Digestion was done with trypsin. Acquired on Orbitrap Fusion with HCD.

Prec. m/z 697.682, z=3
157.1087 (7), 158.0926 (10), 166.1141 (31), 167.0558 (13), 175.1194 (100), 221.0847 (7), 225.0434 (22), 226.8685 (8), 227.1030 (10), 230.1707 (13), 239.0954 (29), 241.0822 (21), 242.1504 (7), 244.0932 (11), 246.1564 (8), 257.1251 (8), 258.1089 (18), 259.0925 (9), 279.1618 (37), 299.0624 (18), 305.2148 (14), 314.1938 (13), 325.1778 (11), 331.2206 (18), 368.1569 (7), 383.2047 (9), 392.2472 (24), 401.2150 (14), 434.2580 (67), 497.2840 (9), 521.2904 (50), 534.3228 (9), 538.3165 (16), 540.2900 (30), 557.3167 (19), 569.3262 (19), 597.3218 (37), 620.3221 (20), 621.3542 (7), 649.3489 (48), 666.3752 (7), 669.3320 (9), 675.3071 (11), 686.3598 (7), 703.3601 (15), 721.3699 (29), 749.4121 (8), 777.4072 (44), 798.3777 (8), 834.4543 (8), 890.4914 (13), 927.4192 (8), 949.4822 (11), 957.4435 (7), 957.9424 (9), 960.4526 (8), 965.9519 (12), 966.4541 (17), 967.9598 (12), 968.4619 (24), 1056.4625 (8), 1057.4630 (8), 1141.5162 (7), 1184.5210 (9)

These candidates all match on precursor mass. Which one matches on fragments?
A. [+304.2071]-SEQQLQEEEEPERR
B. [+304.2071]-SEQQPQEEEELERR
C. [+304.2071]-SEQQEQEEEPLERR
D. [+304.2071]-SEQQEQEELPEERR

A, peptide [+304.2071]-SEQQLQEEEEPERR.

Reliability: confident, 99%
Fragment matches: 157.1087 (y1-H2O), 158.0926 (y1-NH3), 166.1141 (y2²⁺), 175.1194 (y1), 227.1030 (internal EP), 241.0822 (internal EE-H2O), 242.1504 (internal QL), 257.1251 (internal QQ), 258.1089 (internal EQ), 259.0925 (internal EE), 279.1618 (y4²⁺), 305.2148 (intact tag), 314.1938 (y2-NH3), 331.2206 (y2), 383.2047 (internal PER), 392.2472 (b1), 521.2904 (b2), 540.2900 (y4-NH3), 557.3167 (y4), 621.3542 (a3), 649.3489 (b3), 669.3320 (y5-NH3), 686.3598 (y5), 749.4121 (a4), 777.4072 (b4), 798.3777 (y6-NH3), 890.4914 (b5), 927.4192 (y7-NH3), 1056.4625 (y8-NH3), 1057.4630 (y8-NH3 13C), 1184.5210 (y9-NH3)